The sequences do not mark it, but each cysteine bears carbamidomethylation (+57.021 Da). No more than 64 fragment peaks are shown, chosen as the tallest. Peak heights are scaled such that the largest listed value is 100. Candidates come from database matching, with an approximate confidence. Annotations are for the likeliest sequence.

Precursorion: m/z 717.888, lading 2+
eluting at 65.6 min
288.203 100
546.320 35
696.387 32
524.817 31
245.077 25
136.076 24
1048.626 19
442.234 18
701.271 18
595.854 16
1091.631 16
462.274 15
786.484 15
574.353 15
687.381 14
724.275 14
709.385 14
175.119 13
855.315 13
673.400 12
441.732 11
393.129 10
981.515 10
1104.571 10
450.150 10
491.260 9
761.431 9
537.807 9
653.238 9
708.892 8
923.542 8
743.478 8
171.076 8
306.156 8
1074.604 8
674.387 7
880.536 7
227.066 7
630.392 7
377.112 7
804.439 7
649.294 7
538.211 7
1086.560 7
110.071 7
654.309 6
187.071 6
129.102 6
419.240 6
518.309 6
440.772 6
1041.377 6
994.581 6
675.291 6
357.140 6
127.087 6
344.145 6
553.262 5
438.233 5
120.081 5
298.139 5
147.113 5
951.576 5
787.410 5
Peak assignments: 175.12 [y1 +R], 288.20 [y2 +I], 673.40 [y5 +VK[+43.0058]D], 786.48 [y6 +L], 923.54 [y7 +H], 462.27 [y7++], 994.58 [y8 +A], 1091.63 [y9 +P], 546.32 [y9++], 595.85 [y10++ +V], 245.08 [b2 +ED], 344.15 [b3 +V], 649.29 [b6 +PAH], 1074.60 [y9-NH3], 537.81 [y9-NH3++], 227.07 [b2-H2O], 306.16 [PAH internal], 419.24 [PAHL internal], 518.31 [PAHLV internal], 110.07 [Imm-H]
Best candidate: EDVPAHLVK[+43.0058]DIR (prob. 0.90)
Mods: carbamylation on K9 | Calculated monoisotopic mass: 1433.7627 Da | Matched intensity: 42% | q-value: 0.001 | From protein: Coiled-coil domain-containing protein 80 (CCDC80, Q76M96) | Order not shown by the fragments: E1-D2, V8-D10

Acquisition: The material is from Homo sapiens. Experimental condition: material: intervertebral disc; extract: 4M guanidine hydrochloride extract, tryptic peptides; fraction: high pH reversed-phase fraction 2. Peptides were generated by digestion with trypsin. Note that the data were acquired on Orbitrap Fusion Lumos with HCD fragmentation.